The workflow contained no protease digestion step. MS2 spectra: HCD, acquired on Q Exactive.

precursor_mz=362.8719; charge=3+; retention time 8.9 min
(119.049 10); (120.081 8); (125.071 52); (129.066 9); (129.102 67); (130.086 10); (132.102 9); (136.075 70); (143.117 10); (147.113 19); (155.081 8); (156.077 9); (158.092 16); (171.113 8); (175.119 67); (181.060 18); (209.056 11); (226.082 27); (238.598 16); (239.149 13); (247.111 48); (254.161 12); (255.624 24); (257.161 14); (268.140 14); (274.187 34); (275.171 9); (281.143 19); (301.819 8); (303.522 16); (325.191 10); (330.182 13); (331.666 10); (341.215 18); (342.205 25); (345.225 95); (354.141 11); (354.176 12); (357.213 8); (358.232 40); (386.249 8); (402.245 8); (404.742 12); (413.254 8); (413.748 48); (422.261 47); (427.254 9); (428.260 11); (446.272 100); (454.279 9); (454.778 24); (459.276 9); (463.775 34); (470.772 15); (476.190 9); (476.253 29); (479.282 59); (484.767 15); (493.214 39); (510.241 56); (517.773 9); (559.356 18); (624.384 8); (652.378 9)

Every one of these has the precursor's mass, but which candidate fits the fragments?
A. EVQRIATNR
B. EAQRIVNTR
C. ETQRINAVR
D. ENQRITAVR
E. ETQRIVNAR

Option D.

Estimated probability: 99%
Peak assignments:
mz,ion
143.117,internal AV-CO
158.092,y1-NH3
171.113,internal AV
175.119,y1
226.082,b2-H2O
255.624,b4-H2O++
257.161,y2-NH3
274.187,y2
345.225,y3
354.141,b3-H2O
358.232,y6++
413.254,y7-H2O++
413.748,y7-NH3++
422.261,y7++
428.260,y4-H2O
446.272,y4
470.772,y8-NH3++
479.282,y8++
510.241,b4-H2O
559.356,y5